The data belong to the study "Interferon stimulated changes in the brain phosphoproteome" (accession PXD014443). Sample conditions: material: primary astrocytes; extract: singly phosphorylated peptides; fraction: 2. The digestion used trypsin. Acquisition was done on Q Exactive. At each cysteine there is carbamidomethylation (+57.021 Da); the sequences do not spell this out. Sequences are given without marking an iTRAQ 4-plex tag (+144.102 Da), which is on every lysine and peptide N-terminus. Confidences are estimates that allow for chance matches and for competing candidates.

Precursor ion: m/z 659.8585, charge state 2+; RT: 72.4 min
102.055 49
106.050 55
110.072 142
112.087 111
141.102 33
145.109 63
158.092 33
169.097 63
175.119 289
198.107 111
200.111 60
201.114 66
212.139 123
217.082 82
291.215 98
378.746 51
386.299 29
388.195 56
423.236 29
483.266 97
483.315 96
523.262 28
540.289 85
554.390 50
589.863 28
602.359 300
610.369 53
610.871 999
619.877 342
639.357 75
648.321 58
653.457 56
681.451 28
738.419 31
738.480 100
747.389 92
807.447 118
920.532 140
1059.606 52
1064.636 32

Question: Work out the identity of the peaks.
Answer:
175.12 → y1+ +R
483.27 → y4+ +PPN
540.29 → y5+ +G
639.36 → y6+ +V
738.42 → y7+ +V
158.09 → y1-NH3+
523.26 → y5-NH3+
807.45 → y8-H3PO4+
920.53 → y9-H3PO4+
483.32 → b3-H3PO4+
681.45 → b5-H3PO4+
738.48 → b6-H3PO4+
386.30 → a2+
610.87 → prec-H3PO4++
112.09 → imm. R-NH3
145.11 → cleaved tag

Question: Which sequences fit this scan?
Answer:
1. RLS[Phospho]VVGPPNR (very strong)

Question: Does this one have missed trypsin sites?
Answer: 1: after R1.

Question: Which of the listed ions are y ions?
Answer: y1, y4, y5, y6 and y7.